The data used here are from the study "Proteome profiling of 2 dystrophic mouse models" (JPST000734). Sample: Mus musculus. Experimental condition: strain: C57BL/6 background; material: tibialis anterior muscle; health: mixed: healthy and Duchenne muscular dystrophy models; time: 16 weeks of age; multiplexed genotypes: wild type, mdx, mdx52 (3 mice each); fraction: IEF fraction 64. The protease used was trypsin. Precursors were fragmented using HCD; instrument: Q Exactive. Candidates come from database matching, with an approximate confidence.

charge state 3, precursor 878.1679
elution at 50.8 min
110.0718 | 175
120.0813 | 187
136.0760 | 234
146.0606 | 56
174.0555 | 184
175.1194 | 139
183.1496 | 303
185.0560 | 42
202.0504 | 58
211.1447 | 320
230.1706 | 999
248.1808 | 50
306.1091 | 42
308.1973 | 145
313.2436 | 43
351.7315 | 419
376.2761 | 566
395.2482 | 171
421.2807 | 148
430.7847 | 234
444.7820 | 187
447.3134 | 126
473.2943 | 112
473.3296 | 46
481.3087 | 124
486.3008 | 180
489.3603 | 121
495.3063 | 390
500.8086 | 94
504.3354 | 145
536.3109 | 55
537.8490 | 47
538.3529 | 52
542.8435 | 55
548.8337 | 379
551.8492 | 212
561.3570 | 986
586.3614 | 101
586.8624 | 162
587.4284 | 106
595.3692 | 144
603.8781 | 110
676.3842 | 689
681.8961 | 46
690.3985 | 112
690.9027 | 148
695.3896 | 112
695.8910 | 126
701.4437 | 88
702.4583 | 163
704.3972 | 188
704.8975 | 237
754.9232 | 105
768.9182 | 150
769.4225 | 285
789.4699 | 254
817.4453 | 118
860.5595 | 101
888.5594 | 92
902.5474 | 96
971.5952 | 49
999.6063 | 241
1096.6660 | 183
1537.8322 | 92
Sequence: (tmt)-K(tmt)DSVTLSW(diox)EPPLIDGGAK(tmt)
P(correct): 90%
Modified residues: a TMT 6/10/11-plex tag on the N-terminus, a TMT 6/10/11-plex tag on K1, dioxidation on W8 and a TMT 6/10/11-plex tag on K18 | Chemical formula: C110[13C]12H197N24[15N]3O36 | Calculated monoisotopic mass: 2631.4728 Da | Error: +3.4 ppm | Intensity explained: 74% | Protein's organism: Mus musculus
Peak labels: 183.1496 int PL-28; 211.1447 int PL; 230.1706 tag ion; 306.1091 int SW(diox); 308.1973 int PPL; 351.7315 b_2^2; 376.2761 y_1; 395.2482 b_3^2; 421.2807 int PPLI; 444.7820 b_4^2; 447.3134 y_2; 486.3008 b_5-18^2; 495.3063 b_5^2; 504.3354 y_3; 536.3109 int PPLID; 542.8435 b_6-18^2; 548.8337 y_9^2; 551.8492 b_6^2; 561.3570 y_4; 586.3614 b_7-18^2; 587.4284 b_1; 595.3692 b_7^2; 676.3842 y_5; 695.3896 b_8-18^2; 695.8910 b_8-17^2; 702.4583 b_2; 704.3972 b_8^2; 704.8975 b_8^2 iso1; 768.9182 b_9^2; 789.4699 y_6; 817.4453 b_10^2; 860.5595 a_4; 888.5594 b_4; 902.5474 y_7; 971.5952 b_5-18; 999.6063 y_8; 1096.6660 y_9